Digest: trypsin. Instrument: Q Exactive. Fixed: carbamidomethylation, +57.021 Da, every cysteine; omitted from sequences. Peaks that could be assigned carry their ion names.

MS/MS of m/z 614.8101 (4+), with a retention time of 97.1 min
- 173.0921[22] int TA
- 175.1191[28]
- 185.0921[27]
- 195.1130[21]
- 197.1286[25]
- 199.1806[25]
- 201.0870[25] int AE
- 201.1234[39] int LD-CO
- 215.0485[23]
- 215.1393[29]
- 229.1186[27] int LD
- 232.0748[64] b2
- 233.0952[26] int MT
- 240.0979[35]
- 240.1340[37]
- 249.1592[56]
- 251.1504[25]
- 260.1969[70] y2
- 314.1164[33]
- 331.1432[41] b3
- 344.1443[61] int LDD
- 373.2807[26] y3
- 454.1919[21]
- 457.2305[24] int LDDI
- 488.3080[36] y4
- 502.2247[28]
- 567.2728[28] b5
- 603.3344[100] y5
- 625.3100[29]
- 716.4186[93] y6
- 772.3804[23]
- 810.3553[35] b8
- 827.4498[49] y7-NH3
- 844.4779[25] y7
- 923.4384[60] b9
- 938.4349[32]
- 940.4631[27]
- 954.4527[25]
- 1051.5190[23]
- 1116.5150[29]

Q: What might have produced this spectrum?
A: ACVVHGGELKEMTAEQLDDILK
Estimated confidence: 0.99
Next best: none in contention

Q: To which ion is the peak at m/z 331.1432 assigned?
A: The ion b3 gives the peak at m/z 331.1432; it corresponds to the first 3 residues (ACV), charge 1+.

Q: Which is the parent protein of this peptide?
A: Sodium/potassium-transporting ATPase subunit alpha (A0A0H4U807), residues 664 to 685.

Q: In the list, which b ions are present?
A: b2, b3, b5, b8 and b9.

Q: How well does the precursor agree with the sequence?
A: The m/z should be 614.8095 in theory, so the error is +1.1 ppm.